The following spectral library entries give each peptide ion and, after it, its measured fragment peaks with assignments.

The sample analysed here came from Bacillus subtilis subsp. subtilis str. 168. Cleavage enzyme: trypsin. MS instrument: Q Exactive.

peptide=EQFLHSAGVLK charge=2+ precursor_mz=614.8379
102.055 -> 13 a1
110.072 -> 27 imm(H)
120.081 -> 42 imm(F)
129.066 -> 46 int(AG)
129.103 -> 63 y1-H2O
130.086 -> 53 y1-NH3
147.077 -> 25
147.113 -> 100 y1
157.098 -> 8 int(GV)
175.120 -> 6
211.748 -> 20
223.071 -> 4
224.041 -> 5
225.099 -> 6 int(HS)
226.057 -> 5
228.134 -> 20 int(AGV)
233.165 -> 5 int(FL-CO)
240.098 -> 58 b2-H2O
241.082 -> 19 b2-NH3
242.186 -> 7 y2-H2O
258.109 -> 72 b2
260.198 -> 54 y2
261.158 -> 6 int(FL)
270.180 -> 6 int(GVL)
356.210 -> 29 y7++
359.169 -> 10
359.266 -> 6 y3
387.166 -> 35 b3-H2O
405.177 -> 23 b3
411.648 -> 6
412.754 -> 11 y8++
416.289 -> 5 y4
452.226 -> 16
487.323 -> 19 y5
541.317 -> 6 y10-H2O++
541.802 -> 15 y10-NH3++
565.312 -> 12
574.358 -> 60 y6
597.317 -> 10
609.314 -> 6
637.311 -> 5 b5-H2O
655.318 -> 10 b5
672.368 -> 19
711.415 -> 63 y7
712.400 -> 21
724.335 -> 5 b6-H2O
742.362 -> 8 b6
755.458 -> 5
779.421 -> 11
824.496 -> 21 y8
825.478 -> 6
835.106 -> 4
852.403 -> 22 b8-H2O
870.411 -> 17 b8
923.471 -> 5
951.469 -> 21 b9-H2O
969.481 -> 26 b9
971.571 -> 66 y9
1064.554 -> 5 b10-H2O
1210.658 -> 97
1217.918 -> 5
1228.668 -> 43 prec
1256.070 -> 4
1458.751 -> 47
Reliability: 0.99

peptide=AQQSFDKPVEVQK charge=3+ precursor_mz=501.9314
101.071 -> 11 imm(Q)
120.081 -> 17 imm(F)
126.656 -> 2
129.066 -> 5
129.103 -> 100 y1-H2O
129.113 -> 2
130.086 -> 17 y1-NH3
138.055 -> 4
147.113 -> 22 y1
155.082 -> 4
166.050 -> 12
169.133 -> 3
177.102 -> 7
183.077 -> 27 b2-NH3
197.127 -> 6
200.103 -> 26 b2
207.112 -> 6
212.369 -> 10
216.099 -> 3
224.040 -> 3
226.118 -> 11
228.134 -> 4
240.097 -> 5
240.134 -> 6
244.130 -> 7
245.136 -> 2
257.161 -> 9 y2-H2O
258.114 -> 3
258.144 -> 14 y2-NH3
275.172 -> 8 y2
278.750 -> 2
326.171 -> 6 int(PVE)
327.129 -> 4
350.131 -> 2
350.205 -> 2 y6++
374.240 -> 5 y3
425.239 -> 6 int(PVEV)
460.183 -> 4
492.523 -> 2
672.360 -> 17
699.410 -> 17 y6
700.401 -> 4
827.503 -> 6 y7
942.529 -> 4 y8
1008.305 -> 2
1176.633 -> 3 y10
Reliability: 0.99

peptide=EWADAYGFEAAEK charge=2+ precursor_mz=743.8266
105.226 -> 1
106.799 -> 1
116.827 -> 1
118.798 -> 1
126.914 -> 1
130.066 -> 7
136.076 -> 2 imm(Y)
149.045 -> 1
157.061 -> 6
159.078 -> 2
159.092 -> 2 imm(W)
167.055 -> 2
175.120 -> 1
185.166 -> 4
187.087 -> 2
192.070 -> 16
211.748 -> 1
211.772 -> 2
212.406 -> 1
213.161 -> 3
224.042 -> 9
233.129 -> 1
258.109 -> 3 int(ADA)
270.124 -> 5
276.072 -> 2
279.135 -> 100
288.136 -> 12 a2
298.119 -> 10 b2-H2O
299.062 -> 6
301.062 -> 2
301.978 -> 1
305.227 -> 2
347.193 -> 2 y3
359.031 -> 2
360.026 -> 4
369.156 -> 3 b3-H2O
418.173 -> 2
418.232 -> 5 y4
438.177 -> 2
484.185 -> 6 b4-H2O
694.334 -> 3 y6
751.369 -> 9 y7
833.298 -> 1
907.429 -> 1
914.421 -> 6 y8
985.471 -> 3 y9
1090.514 -> 2
1100.488 -> 5 y10
1108.495 -> 1
1171.527 -> 7 y11
Reliability: 0.99

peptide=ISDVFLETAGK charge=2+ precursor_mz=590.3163
104.017 -> 15
129.103 -> 45 y1-H2O
136.076 -> 28
147.113 -> 12 y1
161.618 -> 10
173.129 -> 41 a2
187.108 -> 19 y2-NH3
192.067 -> 12
201.123 -> 58 b2
203.066 -> 10 int(SD)
204.134 -> 21 y2
210.116 -> 100
213.085 -> 11
215.103 -> 12 int(DV)
224.042 -> 11
248.372 -> 11
275.172 -> 31 y3
298.139 -> 34 b3-H2O
302.136 -> 28 int(SDV)
311.170 -> 13
316.150 -> 62 b3
362.169 -> 11 int(DVF)
376.167 -> 15
376.219 -> 48 y4
387.224 -> 12
505.260 -> 21 y5
520.468 -> 11
552.974 -> 11
618.349 -> 25 y6
707.399 -> 15
765.412 -> 59 y7
859.663 -> 11
866.674 -> 12
979.514 -> 30 y9
1066.545 -> 66 y10
Reliability: 0.99